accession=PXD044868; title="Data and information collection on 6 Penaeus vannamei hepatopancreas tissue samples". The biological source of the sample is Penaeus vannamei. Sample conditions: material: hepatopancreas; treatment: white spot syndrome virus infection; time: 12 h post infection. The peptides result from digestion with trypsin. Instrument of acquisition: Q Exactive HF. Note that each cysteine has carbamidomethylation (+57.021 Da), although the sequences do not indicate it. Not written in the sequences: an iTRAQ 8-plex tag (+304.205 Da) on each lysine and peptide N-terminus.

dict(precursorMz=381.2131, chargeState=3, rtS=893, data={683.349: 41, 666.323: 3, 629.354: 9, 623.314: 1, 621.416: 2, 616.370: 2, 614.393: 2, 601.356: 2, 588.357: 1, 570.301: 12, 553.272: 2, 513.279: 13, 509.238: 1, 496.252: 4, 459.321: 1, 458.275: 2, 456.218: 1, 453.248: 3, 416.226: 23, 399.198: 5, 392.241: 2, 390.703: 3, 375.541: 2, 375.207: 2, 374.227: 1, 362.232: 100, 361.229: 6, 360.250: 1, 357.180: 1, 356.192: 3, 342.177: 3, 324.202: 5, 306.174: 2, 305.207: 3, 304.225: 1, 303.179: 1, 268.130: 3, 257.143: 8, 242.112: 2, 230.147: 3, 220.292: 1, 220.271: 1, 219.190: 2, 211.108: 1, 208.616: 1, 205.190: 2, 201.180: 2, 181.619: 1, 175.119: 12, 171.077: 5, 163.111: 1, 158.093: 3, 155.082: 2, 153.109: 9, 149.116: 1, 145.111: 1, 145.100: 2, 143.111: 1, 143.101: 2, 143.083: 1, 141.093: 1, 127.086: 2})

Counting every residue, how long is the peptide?
Residues: 9.

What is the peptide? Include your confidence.
GPP[Oxidation]GPP[Oxidation]GAR - probable, 90%

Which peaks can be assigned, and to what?
127.086  internal GP-CO
143.083  internal P[Oxidation]G-CO
155.082  internal GP
158.093  y(1)-NH3
171.077  internal P[Oxidation]G
175.119  y(1)
208.616  y(4)^2+
211.108  internal PP[Oxidation]
242.112  internal P[Oxidation]GA
257.143  y(5)^2+
268.130  internal PP[Oxidation]G
303.179  y(3)
342.177  y(7)^2+
362.232  b(1)
375.207  precursor-H2O^3+
375.541  precursor-NH3^3+
390.703  y(8)^2+
399.198  y(4)-NH3
416.226  y(4)
496.252  y(5)-NH3
509.238  internal P[Oxidation]GPP[Oxidation]GA
513.279  y(5)
553.272  y(6)-NH3
570.301  y(6)
629.354  b(4)
666.323  y(7)-NH3
683.349  y(7)

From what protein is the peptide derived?
Fibril-forming collagen alpha chain-like (C7M84_006818, A0A423TE44), residues 856 to 864; it is shared, with other genes numbering 1.

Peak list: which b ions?
b1 and b4.

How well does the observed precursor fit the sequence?
That is an error of -1.7 ppm, since the calculated m/z is 381.2138.